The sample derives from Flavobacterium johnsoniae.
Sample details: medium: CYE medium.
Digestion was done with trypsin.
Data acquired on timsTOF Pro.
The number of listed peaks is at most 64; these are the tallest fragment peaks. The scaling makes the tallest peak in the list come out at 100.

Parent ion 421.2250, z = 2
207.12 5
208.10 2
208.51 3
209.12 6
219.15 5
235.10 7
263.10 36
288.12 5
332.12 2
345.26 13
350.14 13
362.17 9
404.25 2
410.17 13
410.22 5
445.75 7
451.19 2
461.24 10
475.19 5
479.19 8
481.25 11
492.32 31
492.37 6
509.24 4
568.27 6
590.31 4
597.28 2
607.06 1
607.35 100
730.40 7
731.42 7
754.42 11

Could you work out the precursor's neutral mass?
Applying (m/z − 1.00728) × 2 yields 840.435 Da.

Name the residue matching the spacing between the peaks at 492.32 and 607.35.
The distance between the peaks is 115.03, which fits the residue mass of aspartate (D), 115.03.

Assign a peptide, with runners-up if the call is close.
{"SFDFVVK": "strong, 90%"}

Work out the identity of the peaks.
* 492.32 = y4
* 607.35 = y5
* 754.42 = y6
* 235.10 = b2
* 350.14 = b3
* 332.12 = b3-H2O
* 479.19 = b4-H2O
* 207.12 = a2
* 362.17 = int. DFV
* 410.17 = int. FDF
* 461.24 = int. DFVV

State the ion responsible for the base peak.
For m/z 607.35, the assignment is y5: the last 5 residues (DFVVK), charge 1+.